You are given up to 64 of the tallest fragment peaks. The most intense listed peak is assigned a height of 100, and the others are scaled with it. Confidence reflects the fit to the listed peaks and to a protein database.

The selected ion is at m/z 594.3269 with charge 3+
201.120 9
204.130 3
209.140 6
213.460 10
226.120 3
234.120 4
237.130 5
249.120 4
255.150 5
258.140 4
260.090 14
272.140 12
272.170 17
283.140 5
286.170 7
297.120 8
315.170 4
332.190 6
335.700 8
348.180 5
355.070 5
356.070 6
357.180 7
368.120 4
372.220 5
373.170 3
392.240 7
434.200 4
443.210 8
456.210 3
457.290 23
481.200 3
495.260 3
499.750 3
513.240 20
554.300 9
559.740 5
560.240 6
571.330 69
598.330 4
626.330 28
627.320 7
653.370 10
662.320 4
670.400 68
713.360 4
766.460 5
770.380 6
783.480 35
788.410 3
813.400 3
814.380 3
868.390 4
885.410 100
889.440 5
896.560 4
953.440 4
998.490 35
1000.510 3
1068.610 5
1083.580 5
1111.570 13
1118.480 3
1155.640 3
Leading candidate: RDPSGLSGDILVNGKPR
Probability: 99%
Modifications: none
Theoretical neutral mass: 1779.9591 Da
Backbone bonds with an ion: 11 of 16
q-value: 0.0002
Precursor neutral mass: 1779.959 Da
Peak assignments: y2 at 272.170 | y4 at 457.290 | y5 at 571.330 | y5++ at 286.170 | y6 at 670.400 | y6++ at 335.700 | y7 at 783.480 | y7++ at 392.240 | y8 at 896.560 | y10 at 1068.610 | y11 at 1155.640 | b2 at 272.140 | b5 at 513.240 | b6 at 626.330 | b7 at 713.360 | b7++ at 357.180 | b8 at 770.380 | b9 at 885.410 | b9++ at 443.210 | b10 at 998.490 | b10++ at 499.750 | b11 at 1111.570 | y2-NH3 at 255.150 | y5-NH3 at 554.300 | y6-NH3 at 653.370 | y7-NH3 at 766.460 | b7-H2O++ at 348.180 | b9-NH3 at 868.390 | b9-H2O++ at 434.200 | a6 at 598.330 | a11 at 1083.580 | internal SGD at 260.090 | internal LSGD at 373.170

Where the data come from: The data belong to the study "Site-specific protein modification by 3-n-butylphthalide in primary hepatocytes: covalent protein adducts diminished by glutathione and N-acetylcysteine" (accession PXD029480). Sample origin: Rattus norvegicus. Digestion protease: trypsin. Acquisition instrument: Q Exactive HF-X.